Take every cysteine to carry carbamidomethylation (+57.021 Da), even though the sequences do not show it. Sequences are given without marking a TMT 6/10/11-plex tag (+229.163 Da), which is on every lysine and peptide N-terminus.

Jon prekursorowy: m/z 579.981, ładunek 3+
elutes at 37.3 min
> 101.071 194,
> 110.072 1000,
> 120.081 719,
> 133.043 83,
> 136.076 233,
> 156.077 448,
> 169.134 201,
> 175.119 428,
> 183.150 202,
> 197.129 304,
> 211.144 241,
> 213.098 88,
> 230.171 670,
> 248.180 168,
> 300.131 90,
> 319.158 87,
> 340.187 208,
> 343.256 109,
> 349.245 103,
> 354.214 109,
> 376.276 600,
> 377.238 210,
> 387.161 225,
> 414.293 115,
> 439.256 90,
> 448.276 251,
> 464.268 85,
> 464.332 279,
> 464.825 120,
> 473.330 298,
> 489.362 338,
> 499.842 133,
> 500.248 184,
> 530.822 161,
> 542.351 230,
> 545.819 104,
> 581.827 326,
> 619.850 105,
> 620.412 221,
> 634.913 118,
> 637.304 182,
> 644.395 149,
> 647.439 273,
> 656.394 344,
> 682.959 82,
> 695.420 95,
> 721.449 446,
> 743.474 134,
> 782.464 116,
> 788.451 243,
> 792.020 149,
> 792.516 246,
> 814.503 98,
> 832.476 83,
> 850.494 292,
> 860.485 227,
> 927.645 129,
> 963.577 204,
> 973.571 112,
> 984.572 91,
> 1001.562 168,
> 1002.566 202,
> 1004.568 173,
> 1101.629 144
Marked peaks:
y1 +H: 156.08
y2 +G: 213.10
y3 +S: 300.13
y4 +S: 387.16
y5 +L: 500.25
y6 +H: 637.30
y6^2: 319.16
b1 +I: 343.26
b2 +A: 414.29
b3 +Q: 542.35
b4 +N: 656.39
b6 +FG: 860.49
b7 +L: 973.57
b8 +Q: 1101.63
b9^2 +H: 619.85
Imm-Q: 101.07
Imm-H: 110.07
Imm-F: 120.08
tag ion: 230.17
Call: IAQNFGLQHLSSGH
Match probability: 99%
Calculated monoisotopic mass: 1736.9161 Da | Bonds covered: 12 of 13 | Taxon: Rattus norvegicus | Specificity: one end was not made by the enzyme | Order taken from the database: F5-G6

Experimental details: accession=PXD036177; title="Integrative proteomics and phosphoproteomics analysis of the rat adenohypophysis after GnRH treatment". Sample source (organism): Rattus norvegicus. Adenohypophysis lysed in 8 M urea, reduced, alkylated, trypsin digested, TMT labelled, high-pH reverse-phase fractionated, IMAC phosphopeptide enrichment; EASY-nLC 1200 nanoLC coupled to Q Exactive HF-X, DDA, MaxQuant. Recorded for this sample: material: adenohypophysis; multiplexed conditions: negative control and GnRH (gonadorelin) treated. The peptides result from digestion with trypsin. Ion dissociation was performed by HCD.